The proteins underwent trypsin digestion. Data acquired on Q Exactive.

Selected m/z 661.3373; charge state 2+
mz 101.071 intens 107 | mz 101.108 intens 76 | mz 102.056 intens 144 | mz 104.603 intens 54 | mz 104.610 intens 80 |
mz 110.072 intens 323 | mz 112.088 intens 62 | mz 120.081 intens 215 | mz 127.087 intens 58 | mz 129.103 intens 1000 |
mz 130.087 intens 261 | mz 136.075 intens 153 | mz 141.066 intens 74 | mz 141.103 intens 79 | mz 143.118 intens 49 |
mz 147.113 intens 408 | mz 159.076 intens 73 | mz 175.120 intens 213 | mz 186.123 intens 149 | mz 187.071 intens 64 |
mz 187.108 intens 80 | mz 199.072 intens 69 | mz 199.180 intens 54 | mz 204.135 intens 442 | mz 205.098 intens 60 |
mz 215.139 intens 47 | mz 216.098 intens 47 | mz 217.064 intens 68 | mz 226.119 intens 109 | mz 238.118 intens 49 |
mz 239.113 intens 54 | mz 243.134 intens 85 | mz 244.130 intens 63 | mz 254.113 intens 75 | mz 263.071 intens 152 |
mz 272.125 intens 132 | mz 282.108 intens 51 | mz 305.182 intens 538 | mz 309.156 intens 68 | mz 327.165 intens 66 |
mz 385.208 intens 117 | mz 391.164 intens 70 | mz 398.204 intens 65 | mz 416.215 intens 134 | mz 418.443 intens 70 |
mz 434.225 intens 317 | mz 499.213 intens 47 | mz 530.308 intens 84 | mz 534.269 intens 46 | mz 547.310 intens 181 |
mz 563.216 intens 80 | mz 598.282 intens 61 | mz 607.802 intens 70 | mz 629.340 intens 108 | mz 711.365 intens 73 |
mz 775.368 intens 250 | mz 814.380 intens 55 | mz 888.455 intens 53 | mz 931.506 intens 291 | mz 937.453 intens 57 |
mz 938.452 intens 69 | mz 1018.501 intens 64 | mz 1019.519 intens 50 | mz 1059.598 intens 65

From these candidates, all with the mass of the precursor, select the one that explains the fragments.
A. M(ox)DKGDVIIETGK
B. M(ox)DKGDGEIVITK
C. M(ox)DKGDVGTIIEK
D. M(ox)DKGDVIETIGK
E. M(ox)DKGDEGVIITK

Answer: A
The matched b and y ions number 13 for A, 7 for B, 7 for C, 10 for D and 7 for E.

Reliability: secure, 99%
Assigned peaks:
* 147.113 = y1
* 204.135 = y2
* 305.182 = y3
* 434.225 = y4
* 547.310 = y5
* 931.506 = y9
* 1059.598 = y10
* 530.308 = y10++
* 263.071 = b2
* 391.164 = b3
* 563.216 = b5
* 775.368 = b7
* 888.455 = b8
* 129.103 = y1-H2O
* 130.087 = y1-NH3
* 186.123 = y2-H2O
* 187.108 = y2-NH3
* 416.215 = y4-H2O
* 199.072 = b2-CH4SO
* 327.165 = b3-CH4SO
* 499.213 = b5-CH4SO
* 598.282 = b6-CH4SO
* 711.365 = b7-CH4SO
* 629.340 = precursor-CH4SO++
* 141.066 = internal-TG-H2O
* 159.076 = internal-TG
* 215.139 = internal-IE-CO
* 243.134 = internal-IE
* 244.130 = internal-DK
* 272.125 = internal-GDV
* 385.208 = internal-GDVI
* 101.108 = Imm-K
* 102.056 = Imm-E